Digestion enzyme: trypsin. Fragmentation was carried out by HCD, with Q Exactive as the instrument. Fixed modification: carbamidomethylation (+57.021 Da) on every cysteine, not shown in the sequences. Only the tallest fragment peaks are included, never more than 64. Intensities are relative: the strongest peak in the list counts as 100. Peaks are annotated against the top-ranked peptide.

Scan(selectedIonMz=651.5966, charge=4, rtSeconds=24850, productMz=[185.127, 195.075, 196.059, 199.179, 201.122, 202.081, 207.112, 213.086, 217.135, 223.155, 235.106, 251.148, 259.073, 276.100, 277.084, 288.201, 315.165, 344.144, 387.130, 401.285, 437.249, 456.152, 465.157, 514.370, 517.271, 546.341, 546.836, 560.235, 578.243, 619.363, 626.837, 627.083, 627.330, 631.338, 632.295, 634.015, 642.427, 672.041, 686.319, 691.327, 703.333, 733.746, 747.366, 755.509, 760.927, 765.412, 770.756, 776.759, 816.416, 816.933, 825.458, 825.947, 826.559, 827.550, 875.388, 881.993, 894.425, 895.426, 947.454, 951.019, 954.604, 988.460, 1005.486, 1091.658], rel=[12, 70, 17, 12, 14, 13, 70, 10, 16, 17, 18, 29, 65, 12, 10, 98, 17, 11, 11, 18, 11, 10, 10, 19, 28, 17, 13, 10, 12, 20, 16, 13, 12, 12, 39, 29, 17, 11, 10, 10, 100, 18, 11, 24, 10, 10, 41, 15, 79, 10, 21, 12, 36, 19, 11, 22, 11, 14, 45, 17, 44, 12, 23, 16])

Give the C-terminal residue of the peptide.
Arginine (R)

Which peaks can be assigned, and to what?
b2-CH4SO 213.086
b2-H2O 259.073
b2 277.084
y2 288.201
int QSV 315.165
b3-H2O 387.130
y3 401.285
int SVLH 437.249
y4 514.370
y9^2 546.341
y16^3 634.015
y5 642.427
b6-H2O 686.319
y19^3 733.746
y6 755.509
y13^2 760.927
y14-NH3^2 816.933
y14^2 825.458
y15^2 881.993
y8 954.604
y9 1091.658

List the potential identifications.
#1 EM[Oxidation]QSVLHIESDNIHQALQIILR (99%)
Further peaks fit a co-eluting peptide: SFDDLLSNLMLADNDIR (3+, m/z 651.32): b2 235.106, b4 465.157, y4 517.271, b5 578.243, y5 632.295, b6 691.327, y6 703.333, y7 816.416, y8 947.454, b9 1005.486